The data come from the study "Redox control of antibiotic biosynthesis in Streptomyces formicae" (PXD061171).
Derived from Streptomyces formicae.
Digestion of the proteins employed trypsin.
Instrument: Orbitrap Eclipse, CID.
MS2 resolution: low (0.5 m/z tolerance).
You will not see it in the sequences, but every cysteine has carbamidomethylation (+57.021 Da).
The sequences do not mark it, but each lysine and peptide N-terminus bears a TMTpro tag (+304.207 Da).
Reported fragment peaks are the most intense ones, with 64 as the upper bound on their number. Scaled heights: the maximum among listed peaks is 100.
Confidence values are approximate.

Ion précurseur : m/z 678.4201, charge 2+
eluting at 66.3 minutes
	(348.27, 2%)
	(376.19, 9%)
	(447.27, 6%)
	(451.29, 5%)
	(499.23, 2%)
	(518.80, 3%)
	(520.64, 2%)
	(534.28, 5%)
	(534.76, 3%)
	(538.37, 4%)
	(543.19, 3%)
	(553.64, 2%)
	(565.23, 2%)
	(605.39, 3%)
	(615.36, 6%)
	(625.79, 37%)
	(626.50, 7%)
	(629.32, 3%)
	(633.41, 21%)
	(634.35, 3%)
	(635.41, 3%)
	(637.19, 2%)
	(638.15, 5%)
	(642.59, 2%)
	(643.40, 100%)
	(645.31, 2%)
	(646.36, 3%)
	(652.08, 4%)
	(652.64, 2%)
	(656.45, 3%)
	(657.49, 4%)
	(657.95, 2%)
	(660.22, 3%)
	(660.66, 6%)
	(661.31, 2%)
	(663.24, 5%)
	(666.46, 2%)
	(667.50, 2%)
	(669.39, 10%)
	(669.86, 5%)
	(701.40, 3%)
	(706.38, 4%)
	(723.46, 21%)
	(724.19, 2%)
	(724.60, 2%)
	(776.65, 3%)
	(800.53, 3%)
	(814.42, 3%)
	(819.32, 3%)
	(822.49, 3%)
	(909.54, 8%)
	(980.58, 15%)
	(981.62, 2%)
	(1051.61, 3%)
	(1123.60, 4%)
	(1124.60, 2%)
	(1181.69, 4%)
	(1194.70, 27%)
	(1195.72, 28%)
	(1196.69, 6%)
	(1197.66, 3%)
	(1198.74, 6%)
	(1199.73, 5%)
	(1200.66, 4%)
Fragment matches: y6 = 626.50; y7 = 723.46; y8 = 822.49; y9 = 909.54; y10 = 980.58; b1 = 376.19; b2 = 447.27; b3 = 534.28; b4 = 633.41; b10 = 1181.69; y7-NH3 = 706.38; b4-H2O = 615.36; a1 = 348.27; a4 = 605.39; precursor-H2O²⁺ = 669.39; b4 iso1 = 634.35; y10 iso1 = 981.62
Proposed sequence: AASVPPVAALR [almost certain]
Theoretical neutral mass: 1354.8257 Da | Explained intensity: 28% | Backbone bonds with an ion: 6 of 10 | Measured neutral mass: 1354.826 Da | Order not shown by the fragments: P6-L10